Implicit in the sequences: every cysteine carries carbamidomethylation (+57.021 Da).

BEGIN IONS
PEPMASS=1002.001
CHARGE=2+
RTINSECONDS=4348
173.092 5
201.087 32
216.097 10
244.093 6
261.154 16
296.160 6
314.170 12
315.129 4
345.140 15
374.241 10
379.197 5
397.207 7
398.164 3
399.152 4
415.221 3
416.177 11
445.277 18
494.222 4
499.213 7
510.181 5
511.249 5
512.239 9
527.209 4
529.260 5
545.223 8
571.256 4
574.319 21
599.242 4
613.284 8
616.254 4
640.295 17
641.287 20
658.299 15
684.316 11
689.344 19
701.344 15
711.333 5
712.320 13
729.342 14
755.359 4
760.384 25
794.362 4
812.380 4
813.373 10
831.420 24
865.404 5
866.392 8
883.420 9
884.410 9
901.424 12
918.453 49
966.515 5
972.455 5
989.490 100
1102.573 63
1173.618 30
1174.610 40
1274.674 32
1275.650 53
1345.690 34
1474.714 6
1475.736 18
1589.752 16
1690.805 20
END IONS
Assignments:
- 173.092: a2
- 201.087: b2
- 216.097: int. TN
- 244.093: int. NE
- 261.154: y2
- 296.160: b3-H2O
- 314.170: b3
- 315.129: int. NEA
- 345.140: int. TNE
- 374.241: y3
- 397.207: b4-H2O
- 415.221: b4
- 416.177: int. TNEA
- 445.277: y4
- 511.249: b5-H2O
- 512.239: b5-NH3
- 529.260: b5
- 574.319: y5
- 640.295: b6-H2O
- 641.287: b6-NH3
- 658.299: b6
- 689.344: y6
- 701.344: a7
- 711.333: b7-H2O
- 712.320: b7-NH3
- 729.342: b7
- 760.384: y7
- 812.380: b8-H2O
- 813.373: b8-NH3
- 831.420: y8
- 883.420: b9-H2O
- 884.410: b9-NH3
- 901.424: b9
- 918.453: y9
- 972.455: y10-NH3
- 989.490: y10
- 1102.573: y11
- 1173.618: y12
- 1274.674: y13
- 1345.690: y14
- 1474.714: y15
Putative IDs:
  EAITNEATAIASAADEALNK, near certain
Modified residues: none
Calculated monoisotopic mass: 2001.9855 Da
Matched intensity: 75%
Source protein: BTB domain-containing protein (SMACR_07310, A0A8S8ZHR1)
Residues: 1588-1607
Organism: Sordaria macrospora
Precursor neutral mass: 2001.987 Da
Stretches of unproven order: E1-A2, N19-K20

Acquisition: The sample analysed here came from Sordaria macrospora. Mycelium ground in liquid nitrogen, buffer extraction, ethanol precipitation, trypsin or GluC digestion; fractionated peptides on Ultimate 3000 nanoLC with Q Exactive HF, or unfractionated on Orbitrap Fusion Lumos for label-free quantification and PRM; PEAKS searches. The sample: strain: R19027 (wild type); genotype: wild type; genome: PRJNA391581; material: mycelium; time: 7 days; medium: BMM liquid medium; method: trypsin digestion, pH 8. The digesting enzyme was trypsin.